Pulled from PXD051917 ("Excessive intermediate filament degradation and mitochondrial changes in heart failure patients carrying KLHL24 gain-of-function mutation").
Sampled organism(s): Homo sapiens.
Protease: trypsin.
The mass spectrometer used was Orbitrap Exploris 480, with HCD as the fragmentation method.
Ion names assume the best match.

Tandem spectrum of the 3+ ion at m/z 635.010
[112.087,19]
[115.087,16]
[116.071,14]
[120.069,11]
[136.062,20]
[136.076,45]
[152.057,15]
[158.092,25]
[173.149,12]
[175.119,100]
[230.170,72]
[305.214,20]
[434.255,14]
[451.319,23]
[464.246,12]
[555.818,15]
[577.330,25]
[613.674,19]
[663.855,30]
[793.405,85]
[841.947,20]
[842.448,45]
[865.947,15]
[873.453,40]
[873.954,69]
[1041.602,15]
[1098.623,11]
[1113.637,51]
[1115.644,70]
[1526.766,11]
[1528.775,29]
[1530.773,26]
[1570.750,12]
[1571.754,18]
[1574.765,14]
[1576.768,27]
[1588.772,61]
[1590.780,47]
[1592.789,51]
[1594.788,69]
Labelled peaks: 175.119 y1, 464.246 y4, 577.330 y5, 793.405 y7, 434.255 b1, 555.818 b4++, 663.855 b6++, 158.092 y1-NH3, 112.087 imm(R-NH3), 305.214 whole tag
First choice: [TMTpro]-EEK[TMTpro]DSEITSTR 0.90
Molecular formula: C67[13C]14H137N17[15N]4O30
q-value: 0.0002
Measured neutral mass: 1902.008 Da